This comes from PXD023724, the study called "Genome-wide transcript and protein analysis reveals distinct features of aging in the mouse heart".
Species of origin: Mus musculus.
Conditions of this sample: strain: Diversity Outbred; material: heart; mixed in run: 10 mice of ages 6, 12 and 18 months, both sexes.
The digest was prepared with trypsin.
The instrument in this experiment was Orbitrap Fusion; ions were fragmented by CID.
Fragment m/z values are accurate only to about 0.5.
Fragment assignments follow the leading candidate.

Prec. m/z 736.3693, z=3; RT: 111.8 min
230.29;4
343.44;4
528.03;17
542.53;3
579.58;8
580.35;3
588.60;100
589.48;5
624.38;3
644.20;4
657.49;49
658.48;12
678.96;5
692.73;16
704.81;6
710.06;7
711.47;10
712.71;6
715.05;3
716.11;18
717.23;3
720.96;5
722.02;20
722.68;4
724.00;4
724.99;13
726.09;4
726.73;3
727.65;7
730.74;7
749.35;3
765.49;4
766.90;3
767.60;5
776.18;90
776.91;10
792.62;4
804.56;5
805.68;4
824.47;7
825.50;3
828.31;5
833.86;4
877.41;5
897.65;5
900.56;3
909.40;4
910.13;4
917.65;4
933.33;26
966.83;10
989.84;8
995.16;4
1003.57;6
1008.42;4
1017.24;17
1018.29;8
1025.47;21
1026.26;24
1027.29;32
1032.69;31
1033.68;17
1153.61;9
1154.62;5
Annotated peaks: 624.38 [y5], 711.47 [y6], 824.47 [y7], 1153.61 [y10], 776.18 [y13^2], 897.65 [y15^2], 933.33 [y16^2], 343.44 [b1], 542.53 [b3], 657.49 [b4], 804.56 [b5], 917.65 [b6], 528.03 [b7^2], 692.73 [b10^2], 792.62 [b12^2], 966.83 [b15^2], 1017.24 [b16^2], 658.48 [b4 iso1], 825.50 [y7 iso1], 1154.62 [y10 iso1]
Interpretation: (tmt)-LAQDFLDSQNLSAYNTR with a sodium ion in place of a proton (+21.982 Da) (unlocalised)
ID confidence: strong, 90%
Precursor neutral mass: 2206.086 Da